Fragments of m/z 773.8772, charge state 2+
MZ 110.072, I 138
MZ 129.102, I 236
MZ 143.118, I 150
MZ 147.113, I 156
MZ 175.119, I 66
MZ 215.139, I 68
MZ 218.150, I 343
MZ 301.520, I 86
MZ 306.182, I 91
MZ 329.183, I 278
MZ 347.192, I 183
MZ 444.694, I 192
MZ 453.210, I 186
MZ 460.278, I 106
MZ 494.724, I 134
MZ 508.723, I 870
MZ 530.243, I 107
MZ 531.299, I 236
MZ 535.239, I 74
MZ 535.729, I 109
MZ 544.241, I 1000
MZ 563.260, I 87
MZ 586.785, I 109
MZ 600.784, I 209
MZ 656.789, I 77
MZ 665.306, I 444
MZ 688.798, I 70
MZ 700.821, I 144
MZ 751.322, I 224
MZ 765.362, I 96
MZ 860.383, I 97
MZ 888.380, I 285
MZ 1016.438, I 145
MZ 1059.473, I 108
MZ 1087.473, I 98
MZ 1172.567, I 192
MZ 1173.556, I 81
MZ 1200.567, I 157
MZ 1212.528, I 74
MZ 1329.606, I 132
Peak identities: y1 147.113 | y2 218.150 | y3 347.192 | y4 460.278 | b4 563.260 | b6 751.322 | b7 888.380 | b7^2 444.694 | b8 1016.438 | b8^2 508.723 | b9 1087.473 | b9^2 544.241 | b10 1200.567 | b10^2 600.784 | b11 1329.606 | b11^2 665.306 | b12^2 700.821 | y1-H2O 129.102 | y3-H2O 329.183 | b9-H2O^2 535.239 | b9-NH3^2 535.729 | b11-NH3^2 656.789 | a7 860.383 | a10 1172.567 | precursor-NH3^2 765.362 | imm(H) 110.072
Best match: RYNEGMHQAIEAK
Match confidence: 0.99
Modifications: none; Chemical formula: C65H103N21O21S; Theoretical neutral mass: 1545.7358 Da; Precursor mass error: +2.6 ppm; Cleavages seen: 8 of 12; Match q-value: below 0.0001; Organism: Streptomyces peucetius; Precursor neutral mass: 1545.740 Da

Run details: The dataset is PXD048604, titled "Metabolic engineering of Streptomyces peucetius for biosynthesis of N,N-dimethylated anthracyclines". The sample originates from Streptomyces peucetius subsp. caesius. The protease used was trypsin. Fragmentation by HCD; spectra measured on Q Exactive HF.